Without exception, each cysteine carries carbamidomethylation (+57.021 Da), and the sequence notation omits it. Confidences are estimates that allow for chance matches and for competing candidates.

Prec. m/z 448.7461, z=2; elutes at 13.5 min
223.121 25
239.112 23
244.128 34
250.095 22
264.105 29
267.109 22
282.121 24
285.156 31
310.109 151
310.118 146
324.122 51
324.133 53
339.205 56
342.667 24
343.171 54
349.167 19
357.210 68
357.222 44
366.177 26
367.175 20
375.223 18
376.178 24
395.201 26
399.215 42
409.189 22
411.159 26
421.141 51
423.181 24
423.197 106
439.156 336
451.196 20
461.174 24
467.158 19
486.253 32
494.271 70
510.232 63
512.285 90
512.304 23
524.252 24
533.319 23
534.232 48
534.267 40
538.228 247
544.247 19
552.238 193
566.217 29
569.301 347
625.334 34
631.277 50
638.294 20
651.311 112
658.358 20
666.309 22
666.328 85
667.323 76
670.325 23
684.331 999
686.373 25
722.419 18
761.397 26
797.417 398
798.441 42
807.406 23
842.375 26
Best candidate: VIDGHEVK (prob. 0.99)
Mods: none
Explained intensity: 58%
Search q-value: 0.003
Protein: Arginine biosynthesis bifunctional protein ArgJ (argJ, Q9A3Y4)
Residues: 164-171
Observed mass: 895.478 Da
Cleavage: one end was not made by the enzyme
Order not shown by the fragments: V7-K8
Fragment annotation:
* 375.223 = y(3)
* 512.285 = y(4)
* 569.301 = y(5)
* 285.156 = y(5)++
* 684.331 = y(6)
* 342.667 = y(6)++
* 797.417 = y(7)
* 399.215 = y(7)++
* 651.311 = b(6)
* 357.210 = y(3)-H2O
* 494.271 = y(4)-H2O
* 666.328 = y(6)-H2O
* 267.109 = int HE
* 324.133 = int GHE
* 366.177 = int HEV
* 423.197 = int IDGH
* 439.156 = int DGHE

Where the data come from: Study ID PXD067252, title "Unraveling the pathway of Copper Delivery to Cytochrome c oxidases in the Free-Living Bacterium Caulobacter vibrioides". This sample is of Caulobacter vibrioides NA1000 origin. Experimental condition: strain: NA1000; material: whole cells. Proteolysis: trypsin. Acquisition instrument: timsTOF Pro.